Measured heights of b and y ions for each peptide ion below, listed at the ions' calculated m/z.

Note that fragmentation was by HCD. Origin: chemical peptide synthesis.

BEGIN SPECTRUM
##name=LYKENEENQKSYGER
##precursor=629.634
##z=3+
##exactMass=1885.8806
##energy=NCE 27
	175.12   8.00 [y1]
	277.15   11.00 [b2]
	361.18   22.00 [y3]
	453.71   3.00 [b7²⁺]
	491.24   9.00 [y8²⁺]
	524.25   27.00 [y4]
	534.29   6.00 [b4]
	611.28   100.00 [y5]
	638.81   18.01 [b10²⁺]
	677.31   4.00 [y11²⁺]
	682.33   3.00 [b11²⁺]
	741.83   15.00 [y12²⁺]
	763.86   4.00 [b12²⁺]
	777.38   5.00 [b6]
	792.37   6.00 [b13²⁺]
	805.87   93.99 [y13²⁺]
	887.41   36.01 [y14²⁺]
	906.42   7.00 [b7]
	981.47   8.00 [y8]
END SPECTRUM

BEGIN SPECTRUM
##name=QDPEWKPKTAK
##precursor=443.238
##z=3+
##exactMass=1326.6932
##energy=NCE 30
	147.11   17.78 [y1]
	218.15   6.67 [y2]
	244.09   14.45 [b2]
	272.68   14.45 [y5²⁺]
	319.20   15.56 [y3]
	336.72   8.89 [y6²⁺]
	429.76   25.56 [y7²⁺]
	447.29   5.55 [y4]
	470.19   1.11 [b4]
	494.28   16.67 [y8²⁺]
	542.81   97.78 [y9²⁺]
	544.35   100.00 [y5]
	591.30   6.67 [b10²⁺]
	600.32   6.67 [y10²⁺]
	672.44   15.56 [y6]
	858.52   21.11 [y7]
	987.56   5.55 [y8]
END SPECTRUM

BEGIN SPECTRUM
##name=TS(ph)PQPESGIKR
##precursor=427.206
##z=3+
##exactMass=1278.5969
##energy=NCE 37
	175.12   64.99 [y1]
	208.65   4.00 [y3²⁺]
	237.16   15.00 [y4²⁺]
	269.05   7.00 [b2]
	280.68   29.00 [y5²⁺]
	303.21   32.01 [y2]
	345.20   4.00 [y6²⁺]
	393.73   42.99 [y7²⁺]
	416.30   16.00 [y3]
	473.32   34.01 [y4]
	560.35   100.00 [y5]
	689.39   38.99 [y6]
	786.45   87.99 [y7]
	914.51   5.00 [y8]
END SPECTRUM

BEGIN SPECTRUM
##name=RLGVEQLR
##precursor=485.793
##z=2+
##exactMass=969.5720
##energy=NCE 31
	175.12   100.00 [y1]
	270.19   7.00 [b2]
	278.17   6.00 [b5²⁺]
	288.20   7.00 [y2]
	327.21   4.00 [b3]
	342.20   7.00 [b6²⁺]
	416.26   42.99 [y3]
	426.28   35.01 [b4]
	545.30   11.00 [y4]
	555.32   79.98 [b5]
	644.37   8.00 [y5]
	683.38   91.99 [b6]
	701.39   79.98 [y6]
	796.47   50.00 [b7]
	814.48   99.02 [y7]
END SPECTRUM